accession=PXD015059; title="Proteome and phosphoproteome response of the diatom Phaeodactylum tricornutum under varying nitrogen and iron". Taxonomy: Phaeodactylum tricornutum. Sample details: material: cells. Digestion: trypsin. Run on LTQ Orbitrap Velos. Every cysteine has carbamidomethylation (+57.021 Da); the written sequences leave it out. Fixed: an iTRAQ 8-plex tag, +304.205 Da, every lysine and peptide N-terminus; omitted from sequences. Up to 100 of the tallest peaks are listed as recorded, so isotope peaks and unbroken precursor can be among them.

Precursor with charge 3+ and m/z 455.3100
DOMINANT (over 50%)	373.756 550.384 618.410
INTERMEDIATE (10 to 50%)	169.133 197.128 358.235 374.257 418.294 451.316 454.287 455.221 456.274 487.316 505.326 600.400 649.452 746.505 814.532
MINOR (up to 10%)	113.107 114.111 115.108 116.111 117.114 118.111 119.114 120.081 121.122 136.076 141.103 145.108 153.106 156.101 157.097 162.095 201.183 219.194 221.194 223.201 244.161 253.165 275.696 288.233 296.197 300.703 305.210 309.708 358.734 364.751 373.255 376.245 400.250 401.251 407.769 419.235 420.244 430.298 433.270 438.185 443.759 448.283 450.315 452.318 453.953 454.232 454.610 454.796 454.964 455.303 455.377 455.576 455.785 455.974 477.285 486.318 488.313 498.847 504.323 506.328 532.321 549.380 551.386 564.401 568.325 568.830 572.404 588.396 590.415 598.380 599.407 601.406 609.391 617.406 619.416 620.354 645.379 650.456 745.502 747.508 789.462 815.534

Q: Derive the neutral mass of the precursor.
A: Applying (m/z − 1.00728) × 3 yields 1362.908 Da.

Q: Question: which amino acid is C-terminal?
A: K, lysine.

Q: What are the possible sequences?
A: LSIPVVK - 99%

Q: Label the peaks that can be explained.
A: y4++ at 373.756 | b3 at 618.410 | y2 at 550.384 | y1 at 451.316 | b2 at 505.326 | y4 at 746.505 | b2-H2O at 487.316 | int PV at 197.128 | b3-H2O at 600.400 | int PV-CO at 169.133 | b5 at 814.532 | y4++ 13C at 374.257 | y3 at 649.452 | b1 at 418.294 | a3 at 590.415 | b3 13C at 619.416 | y2 13C at 551.386 | y2++ at 275.696 | tag ion at 305.210 | y4 13C at 747.508 | int PVV at 296.197 | y1 13C at 452.318 | b5 13C at 815.534 | b2 13C at 506.328 | reporter ion at 121.122 | y5++ at 430.298 | reporter ion at 114.111 | y3 13C at 650.456 | reporter ion at 116.111 | b3-H2O 13C at 601.406 | reporter ion at 113.107 | reporter ion at 117.114 | reporter ion at 119.114 | reporter ion at 115.108 | reporter ion at 118.111

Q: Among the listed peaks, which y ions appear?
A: y1, y2, y3, y4 and y5.

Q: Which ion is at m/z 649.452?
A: At m/z 649.452 the ion is y3, which denotes the last 3 residues (VVK), charge 1+.

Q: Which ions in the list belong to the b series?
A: b1, b2, b3 and b5.

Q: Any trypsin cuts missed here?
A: Zero missed sites.